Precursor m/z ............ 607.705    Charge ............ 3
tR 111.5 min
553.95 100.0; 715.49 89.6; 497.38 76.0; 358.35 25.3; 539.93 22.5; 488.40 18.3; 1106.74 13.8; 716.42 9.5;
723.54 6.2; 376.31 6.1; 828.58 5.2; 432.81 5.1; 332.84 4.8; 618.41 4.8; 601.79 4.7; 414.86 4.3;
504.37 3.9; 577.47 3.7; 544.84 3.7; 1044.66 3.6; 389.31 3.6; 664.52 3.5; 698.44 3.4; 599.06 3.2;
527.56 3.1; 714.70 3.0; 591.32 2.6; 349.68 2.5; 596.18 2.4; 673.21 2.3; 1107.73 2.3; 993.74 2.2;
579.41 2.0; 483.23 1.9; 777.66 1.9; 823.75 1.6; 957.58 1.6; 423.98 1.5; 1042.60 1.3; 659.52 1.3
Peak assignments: 332.84 (b4^2+), 358.35 (y1-H2O or y4^2+), 376.31 (y1), 389.31 (b5^2+), 414.86 (y5^2+), 432.81 (b6^2+), 488.40 (b7-H2O^2+), 497.38 (b7^2+), 504.37 (y2), 527.56 (b3), 553.95 (b8^2+), 618.41 (y3), 664.52 (b4), 698.44 (y4-NH3), 715.49 (y4), 716.42 (y4 isotope), 723.54 (b11^2+), 777.66 (b5), 828.58 (y5), 957.58 (y6), 993.74 (b7), 1044.66 (y7), 1106.74 (b8), 1107.73 (b8 isotope)
Possible identities:
1. [TMT6plex]-LALHLSEIPNQK[TMT6plex], 0.99
Modifications: a TMT 6/10/11-plex tag on the N-terminus and a TMT 6/10/11-plex tag on K12; Share of listed intensity explained: 87%; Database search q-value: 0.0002; From protein: N6-Methyl-AMP deaminase (MAPDA, Q6DHV7); Location: 205-216; Measured neutral mass: 1820.093 Da

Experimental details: Sample from Homo sapiens. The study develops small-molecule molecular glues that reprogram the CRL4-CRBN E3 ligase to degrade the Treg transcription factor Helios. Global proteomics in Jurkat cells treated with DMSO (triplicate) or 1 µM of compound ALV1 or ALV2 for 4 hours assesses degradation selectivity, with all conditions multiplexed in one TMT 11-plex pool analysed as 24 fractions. Sample conditions: run type: fraction series; strain: Jurkat; material: cells; health: T-cell acute lymphoblastic leukemia cell line; time: 4 hours; tmt channels: vehicle (DMSO) x3, ALV1 1 µM, ALV2 1 µM; fraction: 22. Protease used: trypsin. Note that the data were acquired on Orbitrap Fusion Lumos with CID fragmentation. Fragment m/z values are accurate only to about 0.5.